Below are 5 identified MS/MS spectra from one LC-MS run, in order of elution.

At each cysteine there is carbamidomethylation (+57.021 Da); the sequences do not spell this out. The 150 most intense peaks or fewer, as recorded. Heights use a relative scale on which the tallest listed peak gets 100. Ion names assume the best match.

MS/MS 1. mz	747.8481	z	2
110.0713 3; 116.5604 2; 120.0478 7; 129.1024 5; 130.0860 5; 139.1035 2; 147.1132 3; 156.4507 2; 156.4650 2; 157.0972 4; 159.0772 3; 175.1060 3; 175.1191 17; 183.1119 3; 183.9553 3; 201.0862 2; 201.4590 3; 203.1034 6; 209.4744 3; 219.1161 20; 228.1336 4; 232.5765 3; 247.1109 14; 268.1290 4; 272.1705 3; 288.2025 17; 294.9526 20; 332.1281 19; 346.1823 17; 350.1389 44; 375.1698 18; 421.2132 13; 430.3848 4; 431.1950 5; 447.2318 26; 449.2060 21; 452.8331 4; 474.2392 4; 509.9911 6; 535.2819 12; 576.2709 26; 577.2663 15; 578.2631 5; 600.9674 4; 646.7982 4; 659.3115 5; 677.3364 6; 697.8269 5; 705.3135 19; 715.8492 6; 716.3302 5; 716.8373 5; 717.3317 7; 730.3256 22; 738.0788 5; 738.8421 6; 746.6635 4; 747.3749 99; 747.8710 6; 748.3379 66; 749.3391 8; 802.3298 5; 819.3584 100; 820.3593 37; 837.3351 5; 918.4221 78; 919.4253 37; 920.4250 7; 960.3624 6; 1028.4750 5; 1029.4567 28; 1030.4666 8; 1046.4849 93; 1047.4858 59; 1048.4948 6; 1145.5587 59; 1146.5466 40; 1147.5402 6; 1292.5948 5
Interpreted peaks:
| m/z | ion |
|---|---|
| 175.1191 | y_1 +R |
| 346.1823 | y_3 +GN |
| 447.2318 | y_4 +T |
| 576.2709 | y_5 +E |
| 705.3135 | y_6 +E |
| 819.3584 | y_7 +N |
| 918.4221 | y_8 +V |
| 1046.4849 | y_9 +Q |
| 1145.5587 | y_10 +V |
| 1292.5948 | y_11 +M[+15.9949] |
| 646.7982 | y_11^2 |
| 203.1034 | b_2 +TT |
| 350.1389 | b_3 +M[+15.9949] |
| 449.2060 | b_4 +V |
| 577.2663 | b_5 +Q |
| 802.3298 | y_7-17 |
| 1028.4750 | y_9-18 |
| 1029.4567 | y_9-17 |
| 332.1281 | b_3-18 |
| 431.1950 | b_4-18 |
| 659.3115 | b_6-17 |
| 175.1060 | a_2 |
| 421.2132 | a_4 |
| 715.8492 | precursor-64^2 |
| 738.8421 | precursor-18^2 |
| 159.0772 | internal TG |
| 219.1161 | internal M[+15.9949]V-28 |
| 228.1336 | internal VQ |
| 247.1109 | internal M[+15.9949]V |
| 375.1698 | internal M[+15.9949]VQ |
| 474.2392 | internal M[+15.9949]VQV |
| 820.3593 | y_7+i |
| 919.4253 | y_8+i |
| 920.4250 | y_8+2i |
| 1030.4666 | y_9-17+i |
| 1047.4858 | y_9+i |
| 1048.4948 | y_9+2i |
Best match: TTM[+15.9949]VQVNEETGNR, probability 99%

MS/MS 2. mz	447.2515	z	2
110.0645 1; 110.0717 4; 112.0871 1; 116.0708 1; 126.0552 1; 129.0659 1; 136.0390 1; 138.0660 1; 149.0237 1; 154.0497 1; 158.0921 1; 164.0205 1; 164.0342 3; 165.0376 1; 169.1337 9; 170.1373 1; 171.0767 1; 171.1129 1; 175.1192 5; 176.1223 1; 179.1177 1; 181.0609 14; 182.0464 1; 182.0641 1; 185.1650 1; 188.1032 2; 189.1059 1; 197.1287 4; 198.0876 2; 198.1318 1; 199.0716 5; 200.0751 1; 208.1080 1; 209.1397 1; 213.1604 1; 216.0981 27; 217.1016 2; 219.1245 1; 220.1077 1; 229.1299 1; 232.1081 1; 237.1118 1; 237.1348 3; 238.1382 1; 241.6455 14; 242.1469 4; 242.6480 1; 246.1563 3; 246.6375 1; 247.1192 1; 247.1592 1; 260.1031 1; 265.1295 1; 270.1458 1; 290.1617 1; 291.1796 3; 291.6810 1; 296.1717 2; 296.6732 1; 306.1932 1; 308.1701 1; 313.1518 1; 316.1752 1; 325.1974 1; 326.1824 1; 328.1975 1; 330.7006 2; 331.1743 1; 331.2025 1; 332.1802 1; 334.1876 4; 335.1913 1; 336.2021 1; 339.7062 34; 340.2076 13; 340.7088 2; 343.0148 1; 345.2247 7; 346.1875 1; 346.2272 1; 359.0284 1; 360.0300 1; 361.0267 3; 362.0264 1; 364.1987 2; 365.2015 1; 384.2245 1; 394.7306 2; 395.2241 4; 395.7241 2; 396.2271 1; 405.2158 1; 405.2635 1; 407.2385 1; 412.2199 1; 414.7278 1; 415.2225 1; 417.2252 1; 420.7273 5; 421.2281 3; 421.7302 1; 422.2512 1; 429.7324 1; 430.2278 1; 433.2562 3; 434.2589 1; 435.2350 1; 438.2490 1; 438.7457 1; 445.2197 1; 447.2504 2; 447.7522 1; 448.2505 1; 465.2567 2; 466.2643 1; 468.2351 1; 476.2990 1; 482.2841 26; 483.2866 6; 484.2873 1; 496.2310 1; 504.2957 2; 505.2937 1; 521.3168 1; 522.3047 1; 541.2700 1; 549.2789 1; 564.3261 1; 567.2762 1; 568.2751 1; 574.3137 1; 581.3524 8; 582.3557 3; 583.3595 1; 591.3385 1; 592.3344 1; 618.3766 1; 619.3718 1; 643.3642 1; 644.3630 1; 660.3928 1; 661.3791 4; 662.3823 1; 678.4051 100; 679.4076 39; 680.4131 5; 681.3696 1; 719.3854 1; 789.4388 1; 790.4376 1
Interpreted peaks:
| m/z | ion |
|---|---|
| 175.1192 | y_1 +R |
| 246.1563 | y_2 +A |
| 345.2247 | y_3 +V |
| 482.2841 | y_4 +H |
| 241.6455 | y_4^2 |
| 581.3524 | y_5 +V |
| 291.1796 | y_5^2 |
| 678.4051 | y_6 +P |
| 339.7062 | y_6^2 |
| 216.0981 | b_2 +SQ |
| 313.1518 | b_3 +P |
| 412.2199 | b_4 +V |
| 549.2789 | b_5 +H |
| 719.3854 | b_7 +VA |
| 158.0921 | y_1-17 |
| 229.1299 | y_2-17 |
| 328.1975 | y_3-17 |
| 465.2567 | y_4-17 |
| 564.3261 | y_5-17 |
| 661.3791 | y_6-17 |
| 789.4388 | y_7-17 |
| 395.2241 | y_7-17^2 |
| 198.0876 | b_2-18 |
| 199.0716 | b_2-17 |
| 188.1032 | a_2 |
| 384.2245 | a_4 |
| 438.2490 | precursor-18^2 |
| 447.2504 | precursor^2 |
| 169.1337 | internal PV-28 |
| 171.1129 | internal VA |
| 197.1287 | internal PV |
| 209.1397 | internal VH-28 |
| 237.1348 | internal VH |
| 308.1701 | internal HVA |
| 334.1876 | internal PVH |
| 336.2021 | internal VHV |
| 407.2385 | internal VHVA |
| 433.2562 | internal PVHV |
| 504.2957 | internal PVHVA |
| 110.0717 | imm(H) |
| 112.0871 | imm(R-17) |
| 170.1373 | internal PV-28+i |
| 176.1223 | y_1+i |
| 189.1059 | a_2+i |
| 198.1318 | internal PV+i |
| 200.0751 | b_2-17+i |
| 217.1016 | b_2+i |
| 238.1382 | internal VH+i |
| 242.1469 | y_4^2+i |
| 242.6480 | y_4^2+2i |
| 247.1592 | y_2+i |
| 291.6810 | y_5^2+i |
| 335.1913 | internal PVH+i |
| 340.2076 | y_6^2+i |
| 340.7088 | y_6^2+2i |
| 346.2272 | y_3+i |
| 395.7241 | y_7-17^2+i |
| 396.2271 | y_7-17^2+2i |
| 434.2589 | internal PVHV+i |
| 447.7522 | precursor^2+i |
| 448.2505 | precursor^2+2i |
| 466.2643 | y_4-17+i |
| 483.2866 | y_4+i |
| 484.2873 | y_4+2i |
| 582.3557 | y_5+i |
| 583.3595 | y_5+2i |
| 662.3823 | y_6-17+i |
| 679.4076 | y_6+i |
| 680.4131 | y_6+2i |
| 790.4376 | y_7-17+i |
Best match: SQPVHVAR, probability 99%

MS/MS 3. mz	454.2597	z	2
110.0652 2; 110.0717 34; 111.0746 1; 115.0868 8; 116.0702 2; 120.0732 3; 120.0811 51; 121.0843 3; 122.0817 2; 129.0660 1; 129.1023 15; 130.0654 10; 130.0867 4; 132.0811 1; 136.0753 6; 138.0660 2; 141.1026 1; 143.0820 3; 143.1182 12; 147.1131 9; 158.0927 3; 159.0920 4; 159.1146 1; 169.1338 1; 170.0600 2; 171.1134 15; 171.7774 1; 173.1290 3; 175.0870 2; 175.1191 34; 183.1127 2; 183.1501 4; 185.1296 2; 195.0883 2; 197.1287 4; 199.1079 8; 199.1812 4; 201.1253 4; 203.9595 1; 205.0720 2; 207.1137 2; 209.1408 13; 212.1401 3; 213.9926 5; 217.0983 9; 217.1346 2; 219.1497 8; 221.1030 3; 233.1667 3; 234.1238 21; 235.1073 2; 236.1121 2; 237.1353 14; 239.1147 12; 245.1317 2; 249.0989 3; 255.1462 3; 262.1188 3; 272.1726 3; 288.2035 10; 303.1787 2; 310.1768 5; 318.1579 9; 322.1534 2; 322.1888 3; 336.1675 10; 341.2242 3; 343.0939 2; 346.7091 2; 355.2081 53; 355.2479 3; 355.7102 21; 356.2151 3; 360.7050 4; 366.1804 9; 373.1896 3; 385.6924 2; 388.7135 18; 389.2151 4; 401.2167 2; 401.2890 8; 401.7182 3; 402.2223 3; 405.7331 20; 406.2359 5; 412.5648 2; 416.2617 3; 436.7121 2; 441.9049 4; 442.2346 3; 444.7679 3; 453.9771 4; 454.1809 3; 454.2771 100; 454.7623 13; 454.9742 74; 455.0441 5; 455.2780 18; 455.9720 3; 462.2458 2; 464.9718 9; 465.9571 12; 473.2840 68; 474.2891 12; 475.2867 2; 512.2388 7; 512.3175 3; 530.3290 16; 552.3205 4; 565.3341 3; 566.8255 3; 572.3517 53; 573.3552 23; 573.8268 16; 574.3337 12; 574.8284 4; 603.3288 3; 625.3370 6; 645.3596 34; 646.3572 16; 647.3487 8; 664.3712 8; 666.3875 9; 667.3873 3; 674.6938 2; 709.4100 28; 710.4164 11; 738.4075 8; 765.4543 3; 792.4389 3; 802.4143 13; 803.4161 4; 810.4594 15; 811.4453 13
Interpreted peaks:
| m/z | ion |
|---|---|
| 175.1191 | y_1 +R |
| 303.1787 | y_2 +Q |
| 416.2617 | y_3 +L |
| 473.2840 | y_4 +G |
| 572.3517 | y_5 +V |
| 709.4100 | y_6 +H |
| 355.2081 | y_6^2 |
| 810.4594 | y_7 +T |
| 405.7331 | y_7^2 |
| 199.1079 | b_2 +PT |
| 336.1675 | b_3 +H |
| 158.0927 | y_1-17 |
| 318.1579 | b_3-18 |
| 171.1134 | a_2 |
| 110.0717 | imm(H) |
| 111.0746 | imm(H)+i |
| 355.7102 | y_6^2+i |
| 356.2151 | y_6^2+2i |
| 406.2359 | y_7^2+i |
| 474.2891 | y_4+i |
| 573.3552 | y_5+i |
| 710.4164 | y_6+i |
Best match: PTHVGLQR, probability 99%

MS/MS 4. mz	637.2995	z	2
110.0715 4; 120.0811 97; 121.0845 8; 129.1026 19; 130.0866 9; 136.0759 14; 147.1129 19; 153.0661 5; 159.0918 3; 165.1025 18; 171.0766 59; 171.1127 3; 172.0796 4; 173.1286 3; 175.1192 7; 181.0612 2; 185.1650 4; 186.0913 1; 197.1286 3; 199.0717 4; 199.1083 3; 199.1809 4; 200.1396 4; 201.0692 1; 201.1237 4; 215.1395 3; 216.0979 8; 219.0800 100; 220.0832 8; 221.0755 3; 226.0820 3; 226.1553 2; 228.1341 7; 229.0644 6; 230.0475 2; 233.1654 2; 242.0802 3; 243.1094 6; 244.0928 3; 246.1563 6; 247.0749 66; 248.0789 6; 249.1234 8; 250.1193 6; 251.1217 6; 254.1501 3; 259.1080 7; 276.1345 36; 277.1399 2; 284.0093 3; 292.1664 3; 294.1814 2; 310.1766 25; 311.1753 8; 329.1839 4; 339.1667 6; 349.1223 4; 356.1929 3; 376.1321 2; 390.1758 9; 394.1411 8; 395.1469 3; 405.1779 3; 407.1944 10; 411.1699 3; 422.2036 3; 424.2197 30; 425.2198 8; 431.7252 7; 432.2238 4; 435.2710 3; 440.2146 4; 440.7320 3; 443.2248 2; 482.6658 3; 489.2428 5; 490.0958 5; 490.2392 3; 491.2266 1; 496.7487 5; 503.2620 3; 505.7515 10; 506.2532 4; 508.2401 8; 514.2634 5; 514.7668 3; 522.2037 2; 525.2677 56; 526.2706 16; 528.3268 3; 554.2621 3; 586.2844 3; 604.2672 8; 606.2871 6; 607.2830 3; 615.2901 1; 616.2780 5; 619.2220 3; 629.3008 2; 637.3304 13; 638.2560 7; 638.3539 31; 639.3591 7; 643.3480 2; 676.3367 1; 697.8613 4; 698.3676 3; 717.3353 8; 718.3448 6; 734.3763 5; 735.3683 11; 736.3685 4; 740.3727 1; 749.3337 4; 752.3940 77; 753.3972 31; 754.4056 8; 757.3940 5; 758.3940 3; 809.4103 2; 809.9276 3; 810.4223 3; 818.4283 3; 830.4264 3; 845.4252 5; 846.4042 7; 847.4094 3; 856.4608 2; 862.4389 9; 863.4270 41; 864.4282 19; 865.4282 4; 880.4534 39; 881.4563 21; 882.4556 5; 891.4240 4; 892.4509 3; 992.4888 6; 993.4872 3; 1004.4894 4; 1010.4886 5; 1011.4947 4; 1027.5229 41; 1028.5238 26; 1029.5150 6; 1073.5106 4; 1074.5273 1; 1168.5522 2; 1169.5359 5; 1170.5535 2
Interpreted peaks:
| m/z | ion |
|---|---|
| 147.1129 | y_1 +K |
| 310.1766 | y_2 +Y |
| 424.2197 | y_3 +N |
| 525.2677 | y_4 +T |
| 752.3940 | y_6 +NL |
| 880.4534 | y_7 +Q |
| 440.7320 | y_7^2 |
| 1027.5229 | y_8 +F |
| 514.2634 | y_8^2 |
| 247.0749 | b_2 +N[+0.9840]M |
| 394.1411 | b_3 +F |
| 522.2037 | b_4 +Q |
| 749.3337 | b_6 +NL |
| 129.1026 | y_1-18 |
| 130.0866 | y_1-17 |
| 292.1664 | y_2-18 |
| 407.1944 | y_3-17 |
| 508.2401 | y_4-17 |
| 735.3683 | y_6-17 |
| 862.4389 | y_7-18 |
| 863.4270 | y_7-17 |
| 431.7252 | y_7-18^2 |
| 1010.4886 | y_8-17 |
| 505.7515 | y_8-17^2 |
| 229.0644 | b_2-18 |
| 230.0475 | b_2-17 |
| 376.1321 | b_3-18 |
| 619.2220 | b_5-17 |
| 219.0800 | a_2 |
| 197.1286 | internal LT-18 |
| 200.1396 | internal NL-28 |
| 215.1395 | internal LT |
| 216.0979 | internal TN |
| 228.1341 | internal NL |
| 243.1094 | internal QN |
| 276.1345 | internal FQ |
| 329.1839 | internal NLT |
| 356.1929 | internal QNL |
| 390.1758 | internal FQN |
| 443.2248 | internal NLTN |
| 503.2620 | internal FQNL |
| 120.0811 | imm(F) |
| 136.0759 | imm(Y) |
| 121.0845 | imm(F)+i |
| 220.0832 | a_2+i |
| 248.0789 | b_2+i |
| 277.1399 | internal FQ+i |
| 395.1469 | b_3+i |
| 425.2198 | y_3+i |
| 432.2238 | y_7-18^2+i |
| 506.2532 | y_8-17^2+i |
| 514.7668 | y_8^2+i |
| 526.2706 | y_4+i |
| 736.3685 | y_6-17+i |
| 753.3972 | y_6+i |
| 754.4056 | y_6+2i |
| 864.4282 | y_7-17+i |
| 865.4282 | y_7-17+2i |
| 881.4563 | y_7+i |
| 882.4556 | y_7+2i |
| 1011.4947 | y_8-17+i |
| 1028.5238 | y_8+i |
Best match: N[+0.9840]MFQNLTNYK, probability 99%

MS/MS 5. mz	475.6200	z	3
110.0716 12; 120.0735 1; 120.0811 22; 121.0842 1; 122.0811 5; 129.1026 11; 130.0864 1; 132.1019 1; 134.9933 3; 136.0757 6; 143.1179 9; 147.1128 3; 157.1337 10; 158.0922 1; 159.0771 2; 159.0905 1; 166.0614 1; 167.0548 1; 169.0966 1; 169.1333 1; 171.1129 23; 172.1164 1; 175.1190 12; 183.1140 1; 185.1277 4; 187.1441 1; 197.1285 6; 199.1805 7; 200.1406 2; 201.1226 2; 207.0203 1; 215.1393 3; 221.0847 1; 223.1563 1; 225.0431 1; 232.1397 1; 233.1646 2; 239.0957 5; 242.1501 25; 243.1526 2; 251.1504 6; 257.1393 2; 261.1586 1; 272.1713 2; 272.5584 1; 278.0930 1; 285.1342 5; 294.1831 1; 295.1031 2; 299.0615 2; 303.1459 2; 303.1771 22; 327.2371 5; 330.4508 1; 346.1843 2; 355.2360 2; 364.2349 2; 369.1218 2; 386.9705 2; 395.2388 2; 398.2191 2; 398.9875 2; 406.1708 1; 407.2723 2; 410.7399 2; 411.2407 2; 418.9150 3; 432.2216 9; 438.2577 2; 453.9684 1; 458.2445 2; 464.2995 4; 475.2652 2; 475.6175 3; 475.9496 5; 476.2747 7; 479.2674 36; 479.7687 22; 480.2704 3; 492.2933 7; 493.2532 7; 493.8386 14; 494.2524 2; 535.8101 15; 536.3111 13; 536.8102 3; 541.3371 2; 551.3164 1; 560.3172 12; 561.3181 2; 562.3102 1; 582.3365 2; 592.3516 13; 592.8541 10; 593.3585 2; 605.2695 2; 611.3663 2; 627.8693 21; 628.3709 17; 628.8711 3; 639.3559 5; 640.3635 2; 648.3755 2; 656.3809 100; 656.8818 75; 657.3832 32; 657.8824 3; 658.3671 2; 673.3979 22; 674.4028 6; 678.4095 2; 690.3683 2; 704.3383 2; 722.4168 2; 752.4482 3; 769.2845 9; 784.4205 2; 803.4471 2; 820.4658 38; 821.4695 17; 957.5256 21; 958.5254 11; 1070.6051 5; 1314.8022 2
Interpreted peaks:
| m/z | ion |
|---|---|
| 175.1190 | y_1 +R |
| 303.1771 | y_2 +Q |
| 432.2216 | y_3 +E |
| 560.3172 | y_4 +K |
| 673.3979 | y_5 +L |
| 820.4658 | y_6 +F |
| 410.7399 | y_6^2 |
| 957.5256 | y_7 +H |
| 479.2674 | y_7^2 |
| 1070.6051 | y_8 +L |
| 535.8101 | y_8^2 |
| 592.3516 | y_9^2 +L |
| 395.2388 | y_9^3 |
| 627.8693 | y_10^2 +A |
| 418.9150 | y_10^3 |
| 656.3809 | y_11^2 +G |
| 171.1129 | b_2 +LG |
| 242.1501 | b_3 +A |
| 355.2360 | b_4 +L |
| 752.4482 | b_7 +LHF |
| 158.0922 | y_1-17 |
| 803.4471 | y_6-17 |
| 294.1831 | b_6-18^2 |
| 143.1179 | a_2 |
| 327.2371 | a_4 |
| 475.6175 | precursor^3 |
| 157.1337 | internal AL-28 |
| 185.1277 | internal AL |
| 223.1563 | internal LH-28 |
| 233.1646 | internal FL-28 |
| 251.1504 | internal LH |
| 257.1393 | internal HF-28 |
| 261.1586 | internal FL |
| 285.1342 | internal HF |
| 364.2349 | internal LLH |
| 398.2191 | internal LHF |
| 110.0716 | imm(H) |
| 120.0811 | imm(F) |
| 121.0842 | imm(F)+i |
| 172.1164 | b_2+i |
| 243.1526 | b_3+i |
| 411.2407 | y_6^2+i |
| 479.7687 | y_7^2+i |
| 480.2704 | y_7^2+2i |
| 536.3111 | y_8^2+i |
| 536.8102 | y_8^2+2i |
| 561.3181 | y_4+i |
| 592.8541 | y_9^2+i |
| 593.3585 | y_9^2+2i |
| 628.3709 | y_10^2+i |
| 628.8711 | y_10^2+2i |
| 656.8818 | y_11^2+i |
| 657.3832 | y_11^2+2i |
| 657.8824 | y_11^2+3i |
| 674.4028 | y_5+i |
| 821.4695 | y_6+i |
| 958.5254 | y_7+i |
Best match: LGALLHFLKEQR, probability 99%

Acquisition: Sample origin: Homo sapiens. Fragmentation: HCD.